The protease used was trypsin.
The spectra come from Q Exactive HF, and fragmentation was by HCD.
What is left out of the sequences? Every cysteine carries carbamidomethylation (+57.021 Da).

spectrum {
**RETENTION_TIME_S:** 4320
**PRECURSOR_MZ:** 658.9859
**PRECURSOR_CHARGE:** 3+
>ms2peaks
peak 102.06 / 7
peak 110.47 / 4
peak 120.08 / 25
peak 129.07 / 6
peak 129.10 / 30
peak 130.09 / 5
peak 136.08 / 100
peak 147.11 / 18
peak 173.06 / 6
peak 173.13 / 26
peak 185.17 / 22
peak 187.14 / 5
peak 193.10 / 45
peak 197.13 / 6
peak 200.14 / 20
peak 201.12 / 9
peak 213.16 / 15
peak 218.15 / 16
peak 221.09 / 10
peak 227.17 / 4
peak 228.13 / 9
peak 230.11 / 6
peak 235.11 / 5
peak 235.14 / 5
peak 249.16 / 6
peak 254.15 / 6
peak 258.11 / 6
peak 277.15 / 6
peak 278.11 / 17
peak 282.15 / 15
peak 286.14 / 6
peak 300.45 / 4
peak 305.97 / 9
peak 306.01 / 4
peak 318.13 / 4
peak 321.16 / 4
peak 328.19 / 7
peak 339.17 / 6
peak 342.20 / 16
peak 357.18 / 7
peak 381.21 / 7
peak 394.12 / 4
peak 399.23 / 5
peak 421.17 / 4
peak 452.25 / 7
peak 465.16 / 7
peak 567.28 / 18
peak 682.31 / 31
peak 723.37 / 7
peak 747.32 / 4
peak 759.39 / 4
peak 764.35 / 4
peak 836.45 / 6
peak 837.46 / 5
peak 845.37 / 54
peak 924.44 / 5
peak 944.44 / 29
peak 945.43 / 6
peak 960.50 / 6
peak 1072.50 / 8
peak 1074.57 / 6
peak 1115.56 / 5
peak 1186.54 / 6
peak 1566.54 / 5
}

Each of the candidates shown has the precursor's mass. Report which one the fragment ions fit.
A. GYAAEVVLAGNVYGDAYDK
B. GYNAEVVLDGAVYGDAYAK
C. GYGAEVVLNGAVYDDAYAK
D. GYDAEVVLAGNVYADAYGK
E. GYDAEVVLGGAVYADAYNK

Result: C, GYGAEVVLNGAVYDDAYAK.

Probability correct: 99%
Ions assigned:
102.06: imm(E)
129.07: int(GA)
129.10: y1-H2O
130.09: y1-NH3
136.08: imm(Y)
147.11: y1
185.17: int(VL-CO)
193.10: a2
200.14: y2-H2O
201.12: y2-NH3
213.16: int(VL)
218.15: y2
221.09: b2
228.13: int(LN)
235.11: int(AY)
258.11: int(GAE)
278.11: b3
328.19: int(EVV)
357.18: int(GAEV)
381.21: y3
394.12: int(YDD)
399.23: int(AEVV)
452.25: y4
465.16: int(YDDA)
567.28: y5
682.31: y6
845.37: y7
944.44: y8
1072.50: y10
1186.54: y11